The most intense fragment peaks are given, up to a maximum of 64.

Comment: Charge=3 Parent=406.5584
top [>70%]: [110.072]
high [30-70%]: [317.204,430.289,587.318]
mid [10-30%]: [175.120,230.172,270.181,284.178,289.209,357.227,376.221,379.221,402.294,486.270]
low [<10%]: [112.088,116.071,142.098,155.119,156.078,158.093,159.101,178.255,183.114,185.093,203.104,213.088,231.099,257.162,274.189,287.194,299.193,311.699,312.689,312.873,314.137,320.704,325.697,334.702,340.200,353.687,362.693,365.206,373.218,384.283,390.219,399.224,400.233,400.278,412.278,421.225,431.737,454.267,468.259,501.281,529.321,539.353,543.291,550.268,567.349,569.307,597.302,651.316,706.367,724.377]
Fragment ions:
175.120  y1+
274.189  y2+
421.225  y3+
550.268  y4+
651.316  y5+
317.204  b1+
430.289  b2+
567.349  b3+
284.178  b3++
334.702  b4++
399.224  b5++
158.093  y1-NH3+
257.162  y2-NH3+
357.227  y3-CH4SO+
486.270  y4-CH4SO+
587.318  y5-CH4SO+
724.377  y6-CH4SO+
412.278  b2-H2O+
325.697  b4-H2O++
390.219  b5-H2O++
289.209  a1+
402.294  a2+
539.353  a3+
203.104  int. TE-CO
213.088  int. TE-H2O
231.099  int. TE
110.072  H immonium
112.088  R-NH3 immonium
230.172  tag ion
Possible identities:
- [TMT6plex]-SLHTEM[Oxidation]VR	very strong, 99%
Formula: C48[13C]4H89N14[15N]O16S
Calculated mass: 1216.6437 Da
Explained intensity: 76%
Bonds covered: 7 of 7
Protein match: histidine kinase (Dhaf_3229, B8G1J5)
Location: 380-387
Protein's organism: Desulfitobacterium hafniense
Order not fixed by the main ion series: none

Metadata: The sample material stems from Desulfitobacterium hafniense DCB-2. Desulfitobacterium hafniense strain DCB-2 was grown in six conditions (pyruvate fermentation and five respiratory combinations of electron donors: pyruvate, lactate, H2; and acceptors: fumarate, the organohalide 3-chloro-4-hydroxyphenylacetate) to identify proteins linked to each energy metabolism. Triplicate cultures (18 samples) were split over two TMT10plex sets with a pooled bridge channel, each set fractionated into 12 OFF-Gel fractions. Sample details: strain: DCB-2; material: cells; extract: OFF-Gel peptide fraction; fraction: 10. enzyme=trypsin. Spectra from Orbitrap Fusion Lumos, fragmentation method HCD.